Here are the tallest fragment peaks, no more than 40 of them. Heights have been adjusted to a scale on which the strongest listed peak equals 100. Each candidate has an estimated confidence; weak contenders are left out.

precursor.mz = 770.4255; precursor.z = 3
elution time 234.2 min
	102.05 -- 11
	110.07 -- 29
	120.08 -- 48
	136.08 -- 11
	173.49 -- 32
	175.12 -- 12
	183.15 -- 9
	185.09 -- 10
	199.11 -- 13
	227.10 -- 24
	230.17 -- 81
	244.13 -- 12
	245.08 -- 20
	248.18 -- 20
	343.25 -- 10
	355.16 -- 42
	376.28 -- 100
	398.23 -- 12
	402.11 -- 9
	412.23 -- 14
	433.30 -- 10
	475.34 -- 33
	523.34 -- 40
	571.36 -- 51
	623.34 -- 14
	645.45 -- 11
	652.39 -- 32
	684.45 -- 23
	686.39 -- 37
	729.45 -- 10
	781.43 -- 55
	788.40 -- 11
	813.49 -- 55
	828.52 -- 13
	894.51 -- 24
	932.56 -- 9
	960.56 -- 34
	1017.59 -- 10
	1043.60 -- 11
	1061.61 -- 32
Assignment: (tmt)-IK(succ)IEFTPEQIEEFK(tmt)
Probability correct: 90%
Modifications: a TMT 6/10/11-plex tag on the N-terminus, succinylation on K2 and a TMT 6/10/11-plex tag on K14
Mass error: -2.7 ppm
Backbone bonds with an ion: 11 of 13
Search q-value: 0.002
Neutral mass: 2308.255 Da
Order taken from the database: P7-Q9
Assignments:
m/z 102.05: Imm-E
m/z 120.08: Imm-F
m/z 199.11: int(TP)
m/z 227.10: int(PE)
m/z 230.17: tag ion
m/z 343.25: b1
m/z 355.16: int(PEQ)
m/z 376.28: y1
m/z 523.34: y2
m/z 571.36: b2
m/z 652.39: y3
m/z 684.45: b3
m/z 781.43: y4
m/z 813.49: b4
m/z 894.51: y5
m/z 932.56: a5
m/z 960.56: b5
m/z 1043.60: b6-H2O
m/z 1061.61: b6

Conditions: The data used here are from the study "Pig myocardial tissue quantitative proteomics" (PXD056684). The sample was taken from Sus scrofa domesticus. Sample conditions: strain: Large White; material: myocardial tissue. The enzyme used for digestion was trypsin. MS instrument: Orbitrap Fusion | fragmentation: HCD.